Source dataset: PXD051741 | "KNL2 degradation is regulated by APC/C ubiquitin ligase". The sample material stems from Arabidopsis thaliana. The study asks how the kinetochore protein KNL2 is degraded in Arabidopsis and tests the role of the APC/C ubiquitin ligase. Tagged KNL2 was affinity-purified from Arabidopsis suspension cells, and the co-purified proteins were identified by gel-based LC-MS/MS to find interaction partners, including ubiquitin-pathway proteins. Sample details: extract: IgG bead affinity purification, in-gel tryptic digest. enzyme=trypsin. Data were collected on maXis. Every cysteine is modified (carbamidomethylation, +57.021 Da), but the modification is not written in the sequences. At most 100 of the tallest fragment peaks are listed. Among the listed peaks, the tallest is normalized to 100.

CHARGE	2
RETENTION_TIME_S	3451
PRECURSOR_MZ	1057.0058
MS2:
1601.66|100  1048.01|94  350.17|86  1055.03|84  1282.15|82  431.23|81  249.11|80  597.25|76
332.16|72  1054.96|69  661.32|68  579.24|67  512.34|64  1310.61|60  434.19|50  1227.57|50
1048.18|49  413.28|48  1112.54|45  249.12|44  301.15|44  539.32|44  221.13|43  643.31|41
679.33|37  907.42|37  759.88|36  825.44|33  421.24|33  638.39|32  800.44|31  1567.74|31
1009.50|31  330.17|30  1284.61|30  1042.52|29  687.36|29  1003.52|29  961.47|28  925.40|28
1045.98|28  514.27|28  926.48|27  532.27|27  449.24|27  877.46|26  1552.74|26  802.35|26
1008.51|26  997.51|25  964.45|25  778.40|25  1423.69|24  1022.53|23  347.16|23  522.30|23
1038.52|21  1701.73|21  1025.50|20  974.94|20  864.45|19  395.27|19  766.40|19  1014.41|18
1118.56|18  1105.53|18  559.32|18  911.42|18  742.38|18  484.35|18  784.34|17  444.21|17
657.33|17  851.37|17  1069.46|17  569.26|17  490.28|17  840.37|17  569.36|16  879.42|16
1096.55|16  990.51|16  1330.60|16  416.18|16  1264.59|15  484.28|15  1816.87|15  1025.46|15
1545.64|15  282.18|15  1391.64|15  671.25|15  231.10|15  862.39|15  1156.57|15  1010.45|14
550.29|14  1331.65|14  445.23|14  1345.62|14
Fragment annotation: 490.28 [y4], 766.40 [y6], 1009.50 [y8], 1601.66 [y14], 907.42 [y16++], 413.28 [b4], 512.34 [b5], 569.36 [b6], 282.18 [b3-H2O], 395.27 [b4-H2O], 1330.60 [b13-NH3], 484.35 [a5], 1048.01 [precursor-H2O++]
Top hit: VSLLVGGDSM[+15.9949]EDQFEELTK - probable, 90%
Modified residues: oxidation on M10
Molecular formula: C90H145N21O35S
Theoretical neutral mass: 2111.9933 Da
Error: +1.8 ppm
Explained intensity: 15%
Cleavages seen: 7 of 18
Neutral mass: 2111.997 Da
Order taken from the database: V1-L3, G7-E11, D12-Q13, F14-E15, E16-K19